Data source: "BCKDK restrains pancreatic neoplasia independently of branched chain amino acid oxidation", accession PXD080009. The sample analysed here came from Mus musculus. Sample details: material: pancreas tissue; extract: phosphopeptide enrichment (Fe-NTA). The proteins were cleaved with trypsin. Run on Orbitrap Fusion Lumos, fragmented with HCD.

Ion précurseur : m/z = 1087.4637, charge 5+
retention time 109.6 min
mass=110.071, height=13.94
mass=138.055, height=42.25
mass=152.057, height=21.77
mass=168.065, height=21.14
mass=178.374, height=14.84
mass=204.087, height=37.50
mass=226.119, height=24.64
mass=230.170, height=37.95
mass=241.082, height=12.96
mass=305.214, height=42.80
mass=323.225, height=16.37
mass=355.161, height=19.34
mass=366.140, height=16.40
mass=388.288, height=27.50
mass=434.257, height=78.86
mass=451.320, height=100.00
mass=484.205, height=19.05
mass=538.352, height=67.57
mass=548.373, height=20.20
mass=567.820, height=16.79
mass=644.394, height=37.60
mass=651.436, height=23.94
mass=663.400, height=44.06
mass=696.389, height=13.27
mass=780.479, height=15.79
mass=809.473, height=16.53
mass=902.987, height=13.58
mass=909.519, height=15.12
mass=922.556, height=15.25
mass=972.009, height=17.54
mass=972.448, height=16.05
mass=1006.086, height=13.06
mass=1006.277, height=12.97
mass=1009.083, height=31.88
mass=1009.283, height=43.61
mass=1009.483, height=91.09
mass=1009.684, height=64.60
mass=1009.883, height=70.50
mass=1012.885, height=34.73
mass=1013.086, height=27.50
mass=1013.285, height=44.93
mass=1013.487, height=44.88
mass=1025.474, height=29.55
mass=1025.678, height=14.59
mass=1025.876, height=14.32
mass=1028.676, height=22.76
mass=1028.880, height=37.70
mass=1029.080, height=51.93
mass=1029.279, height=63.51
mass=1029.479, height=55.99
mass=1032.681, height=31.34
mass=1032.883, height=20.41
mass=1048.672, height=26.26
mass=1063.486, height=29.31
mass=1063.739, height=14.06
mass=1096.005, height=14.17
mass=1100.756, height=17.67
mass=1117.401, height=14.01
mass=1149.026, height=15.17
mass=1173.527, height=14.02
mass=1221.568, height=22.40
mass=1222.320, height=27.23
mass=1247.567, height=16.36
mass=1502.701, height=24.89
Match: [+304.2071]-EPIPEEQEMDFRPVEEGEERS[+79.9663]DS[+79.9663]DS[+79.9663]S[+79.9663]HNEEAK[+304.2071]EPDK[+304.2071]
Estimated confidence: uncertain
Peaks accounted for: y1 451.320 | b1 434.257 | y3 663.400 | intact tag 305.214 | b3 644.394 | b10 1502.701 | immonium H 110.071 | y10^2 902.987